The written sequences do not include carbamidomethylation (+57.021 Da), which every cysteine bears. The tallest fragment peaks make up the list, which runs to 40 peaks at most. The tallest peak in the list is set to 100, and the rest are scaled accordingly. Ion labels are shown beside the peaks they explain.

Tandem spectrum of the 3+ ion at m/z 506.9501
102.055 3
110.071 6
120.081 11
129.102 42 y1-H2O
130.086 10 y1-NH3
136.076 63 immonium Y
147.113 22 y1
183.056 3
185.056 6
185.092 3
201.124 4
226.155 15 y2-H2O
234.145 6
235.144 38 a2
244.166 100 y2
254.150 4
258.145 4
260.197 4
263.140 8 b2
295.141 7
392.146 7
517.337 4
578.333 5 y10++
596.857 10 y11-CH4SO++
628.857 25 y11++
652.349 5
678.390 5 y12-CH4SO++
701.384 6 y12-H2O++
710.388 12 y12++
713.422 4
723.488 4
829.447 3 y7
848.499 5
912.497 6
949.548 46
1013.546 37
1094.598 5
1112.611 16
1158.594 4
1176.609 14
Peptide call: VYTGIRPLIM(ox)DPK
P(correct): 99%
Molecular formula: C69H115N17O19S | Explained intensity: 63% | Backbone bonds with an ion: 6 of 12 | Stretches of unproven order: G4-R6, P7-D11

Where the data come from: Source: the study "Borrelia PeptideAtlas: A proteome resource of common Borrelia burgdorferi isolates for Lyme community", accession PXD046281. The sample was prepared from Borreliella burgdorferi. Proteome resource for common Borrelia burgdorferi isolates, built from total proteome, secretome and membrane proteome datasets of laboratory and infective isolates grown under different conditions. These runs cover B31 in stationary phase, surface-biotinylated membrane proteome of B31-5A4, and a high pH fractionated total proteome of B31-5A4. Sample details: run type: fraction series; strain: B31-5A4; extract: total proteome, high pH reversed-phase fractionation; fraction: fraction 1.